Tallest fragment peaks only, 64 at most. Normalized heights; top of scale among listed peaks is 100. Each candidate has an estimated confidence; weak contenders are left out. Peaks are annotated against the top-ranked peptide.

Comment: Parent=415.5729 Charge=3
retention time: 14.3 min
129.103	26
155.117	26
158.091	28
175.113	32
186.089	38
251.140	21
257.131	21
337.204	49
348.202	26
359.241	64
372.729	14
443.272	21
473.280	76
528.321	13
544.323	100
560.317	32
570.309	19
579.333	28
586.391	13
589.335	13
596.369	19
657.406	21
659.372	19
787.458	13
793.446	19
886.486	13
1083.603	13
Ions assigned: {"158.091": "y1-NH3", "186.089": "int. AN", "359.241": "y3", "473.280": "y4", "544.323": "y5", "570.309": "b5-H2O", "579.333": "y10++", "657.406": "y6", "886.486": "b8"}
Potential peptides:
1) SSRKELANAIR [0.99]
Theoretical neutral mass: 1243.6997 Da
Error: -2.3 ppm
Matched intensity: 50%
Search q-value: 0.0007
Source protein: Transketolase 1 (tktA, P27302)
Protein's organism: Escherichia coli
Neutral mass: 1243.697 Da

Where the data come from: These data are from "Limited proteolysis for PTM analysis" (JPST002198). Enzyme: trypsin. For these measurements the instrument was TripleTOF 5600.